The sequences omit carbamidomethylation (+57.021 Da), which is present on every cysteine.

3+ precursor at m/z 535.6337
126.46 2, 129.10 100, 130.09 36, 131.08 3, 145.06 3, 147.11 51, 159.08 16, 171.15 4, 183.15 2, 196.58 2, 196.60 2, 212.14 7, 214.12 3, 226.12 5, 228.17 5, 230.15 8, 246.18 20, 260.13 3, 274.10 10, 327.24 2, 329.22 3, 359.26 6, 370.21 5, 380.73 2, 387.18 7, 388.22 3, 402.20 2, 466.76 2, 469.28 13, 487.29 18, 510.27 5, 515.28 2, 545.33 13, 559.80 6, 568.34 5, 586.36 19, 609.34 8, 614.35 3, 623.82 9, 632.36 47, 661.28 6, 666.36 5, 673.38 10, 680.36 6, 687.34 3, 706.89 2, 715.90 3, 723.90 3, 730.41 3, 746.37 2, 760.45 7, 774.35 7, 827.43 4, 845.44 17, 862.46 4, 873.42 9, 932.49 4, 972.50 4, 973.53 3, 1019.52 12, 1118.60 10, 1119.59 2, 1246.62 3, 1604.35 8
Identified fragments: {"147.11": "y1", "246.18": "y2", "359.26": "y3", "545.33": "y5", "632.36": "y6", "760.45": "y7", "380.73": "y7 2+", "932.49": "y9", "466.76": "y9 2+", "1019.52": "y10", "510.27": "y10 2+", "1118.60": "y11", "559.80": "y11 2+", "609.34": "y12 2+", "723.90": "y14 2+", "159.08": "b2", "260.13": "b3", "388.22": "b4", "487.29": "b5", "586.36": "b6", "673.38": "b7", "730.41": "b8", "845.44": "b9", "973.53": "b10", "1246.62": "b13", "623.82": "b13 2+", "680.36": "b14 2+", "129.10": "y1-H2O", "130.09": "y1-NH3", "228.17": "y2-H2O", "614.35": "y6-H2O", "370.21": "b4-H2O", "469.28": "b5-H2O", "568.34": "b6-H2O", "827.43": "b9-H2O", "131.08": "a2", "145.06": "int(SG)", "212.14": "int(TK-H2O)", "230.15": "int(TK)", "274.10": "int(SGE)", "327.24": "int(KVV)", "329.22": "int(TKV)", "387.18": "int(SGEI)", "402.20": "int(KSGE)"}
Candidate: TGTKVVSGDKSGEIVK
Estimated probability: 99%
Mods: none; Calculated monoisotopic mass: 1603.8781 Da; Intensity explained: 87%; Bond coverage: 13 of 15; Species: Sordaria macrospora

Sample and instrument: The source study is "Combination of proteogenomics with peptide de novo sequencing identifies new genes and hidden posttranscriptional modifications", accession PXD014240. Sample origin: Sordaria macrospora. Sample conditions: strain: R19027 (wild type); genotype: wild type; genome: PRJNA391581; material: mycelium; time: 7 days; medium: BMM liquid medium; method: trypsin digestion, pH 8. Digestion enzyme: trypsin.